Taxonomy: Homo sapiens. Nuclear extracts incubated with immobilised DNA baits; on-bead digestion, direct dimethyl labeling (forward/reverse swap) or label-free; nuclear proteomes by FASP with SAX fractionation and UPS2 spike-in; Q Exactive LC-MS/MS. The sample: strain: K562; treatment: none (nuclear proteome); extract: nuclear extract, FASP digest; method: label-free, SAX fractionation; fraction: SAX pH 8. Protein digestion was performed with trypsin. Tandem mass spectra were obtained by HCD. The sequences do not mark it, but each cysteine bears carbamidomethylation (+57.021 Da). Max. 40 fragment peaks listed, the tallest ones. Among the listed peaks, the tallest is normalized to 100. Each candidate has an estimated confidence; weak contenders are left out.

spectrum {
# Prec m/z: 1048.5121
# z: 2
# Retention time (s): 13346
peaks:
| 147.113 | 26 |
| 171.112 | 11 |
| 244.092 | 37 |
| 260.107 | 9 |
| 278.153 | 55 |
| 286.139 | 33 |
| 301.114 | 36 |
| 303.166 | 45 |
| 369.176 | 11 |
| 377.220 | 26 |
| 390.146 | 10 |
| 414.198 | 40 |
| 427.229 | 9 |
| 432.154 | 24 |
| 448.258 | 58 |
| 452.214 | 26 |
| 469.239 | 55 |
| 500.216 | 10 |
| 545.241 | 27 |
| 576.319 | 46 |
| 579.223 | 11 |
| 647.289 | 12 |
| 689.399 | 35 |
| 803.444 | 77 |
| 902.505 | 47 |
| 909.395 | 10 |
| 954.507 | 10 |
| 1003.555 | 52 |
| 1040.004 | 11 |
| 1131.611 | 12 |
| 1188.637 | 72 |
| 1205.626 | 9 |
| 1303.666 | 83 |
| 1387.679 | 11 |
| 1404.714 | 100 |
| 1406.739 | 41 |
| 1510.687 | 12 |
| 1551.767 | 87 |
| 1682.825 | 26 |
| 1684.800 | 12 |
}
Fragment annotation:
- y1, 147.113
- y2, 278.153
- y3, 377.220
- y4, 448.258
- y5, 576.319
- y6, 689.399
- y7, 803.444
- y8, 902.505
- y9, 1003.555
- y10, 1131.611
- y11, 1188.637
- y12, 1303.666
- y13, 1404.714
- y14, 1551.767
- y15, 1682.825
- b2, 171.112
- b3, 286.139
- b4, 414.198
- b5, 545.241
- y13-NH3, 1387.679
- prec-NH3(2+), 1040.004
- internal DQ, 244.092
- internal QM, 260.107
- internal GDQ, 301.114
- internal NLQA, 427.229
- internal GDQM, 432.154
Ranked matches:
1. LGDQMFTN[+0.9840]GQTVNLQAVMK (confidence 99%)
Formula: C89H146N24O30S2
Monoisotopic mass: 2095.0078 Da
Intensity explained: 79%
Residues whose order the peaks leave open: L1-G2